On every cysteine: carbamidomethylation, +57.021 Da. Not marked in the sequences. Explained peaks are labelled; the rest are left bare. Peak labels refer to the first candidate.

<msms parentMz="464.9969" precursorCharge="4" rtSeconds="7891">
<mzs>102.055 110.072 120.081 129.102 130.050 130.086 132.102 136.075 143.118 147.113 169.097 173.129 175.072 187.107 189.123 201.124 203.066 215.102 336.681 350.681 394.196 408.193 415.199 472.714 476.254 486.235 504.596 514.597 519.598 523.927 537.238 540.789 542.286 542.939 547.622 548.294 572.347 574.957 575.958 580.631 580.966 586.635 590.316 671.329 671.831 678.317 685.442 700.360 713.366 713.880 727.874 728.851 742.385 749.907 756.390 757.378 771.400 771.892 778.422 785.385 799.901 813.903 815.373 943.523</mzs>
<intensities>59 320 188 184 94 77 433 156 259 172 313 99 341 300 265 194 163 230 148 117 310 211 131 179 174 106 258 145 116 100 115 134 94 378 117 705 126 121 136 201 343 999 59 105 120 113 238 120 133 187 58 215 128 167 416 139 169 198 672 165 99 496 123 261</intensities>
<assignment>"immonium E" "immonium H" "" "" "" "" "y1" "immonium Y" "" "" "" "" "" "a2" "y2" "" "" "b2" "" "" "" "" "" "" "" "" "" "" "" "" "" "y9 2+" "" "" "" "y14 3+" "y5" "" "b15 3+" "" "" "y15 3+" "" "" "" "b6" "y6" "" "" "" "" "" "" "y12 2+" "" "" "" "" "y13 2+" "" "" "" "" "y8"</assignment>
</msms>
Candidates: {"VDSGYRVHEELRNLGL": "99%"}
Modifications: none; Intensity explained: 39%; Bond coverage: 11 of 15; Source protein: Neutral alpha-glucosidase AB (GANAB, Q14697); Precursor neutral mass: 1855.958 Da

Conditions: Origin (species): Homo sapiens. Experimental condition: material: colorectal tissue, microdissected cells (FFPE); clinical group: adenoma. Fragmentation type: HCD.